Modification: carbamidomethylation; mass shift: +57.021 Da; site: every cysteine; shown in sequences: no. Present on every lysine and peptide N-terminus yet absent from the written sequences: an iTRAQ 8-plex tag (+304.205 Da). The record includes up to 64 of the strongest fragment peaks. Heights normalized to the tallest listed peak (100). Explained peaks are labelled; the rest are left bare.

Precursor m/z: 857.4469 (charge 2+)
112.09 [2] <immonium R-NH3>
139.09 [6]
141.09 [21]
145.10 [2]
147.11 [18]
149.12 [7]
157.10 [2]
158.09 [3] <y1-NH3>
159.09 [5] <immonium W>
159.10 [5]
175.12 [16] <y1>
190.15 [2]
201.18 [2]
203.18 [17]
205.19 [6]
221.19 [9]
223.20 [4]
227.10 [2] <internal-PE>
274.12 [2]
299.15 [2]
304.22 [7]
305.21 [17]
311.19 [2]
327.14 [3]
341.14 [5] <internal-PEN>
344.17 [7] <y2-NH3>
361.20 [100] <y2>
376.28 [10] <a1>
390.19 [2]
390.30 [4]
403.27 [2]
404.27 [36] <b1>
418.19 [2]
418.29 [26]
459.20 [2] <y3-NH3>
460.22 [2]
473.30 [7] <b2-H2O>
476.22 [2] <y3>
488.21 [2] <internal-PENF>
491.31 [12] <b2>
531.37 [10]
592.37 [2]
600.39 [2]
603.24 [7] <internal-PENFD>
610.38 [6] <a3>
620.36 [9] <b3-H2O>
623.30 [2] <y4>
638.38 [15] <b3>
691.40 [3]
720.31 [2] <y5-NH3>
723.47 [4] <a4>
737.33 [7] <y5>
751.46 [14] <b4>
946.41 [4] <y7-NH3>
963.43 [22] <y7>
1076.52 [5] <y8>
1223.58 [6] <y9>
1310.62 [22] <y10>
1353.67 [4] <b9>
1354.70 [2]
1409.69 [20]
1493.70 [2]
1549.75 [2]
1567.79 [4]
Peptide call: VSFLPENFDWR, 99%
Mods: only the fixed ones
Formula: C74[13C]7H116N19[15N]O21
Precursor mass error: -2.1 ppm
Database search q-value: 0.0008
Protein: Dipeptidyl peptidase 1 (C7M84_019188, A0A423SFG7)
Species: Penaeus vannamei
Stretches of unproven order: P5-E6

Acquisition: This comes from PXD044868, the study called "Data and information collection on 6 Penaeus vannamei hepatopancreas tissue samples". The sample was sourced from Penaeus vannamei. Sample conditions: material: hepatopancreas; treatment: white spot syndrome virus infection; time: 12 h post infection. For digestion, trypsin was used. Tandem mass spectra were obtained on Q Exactive HF.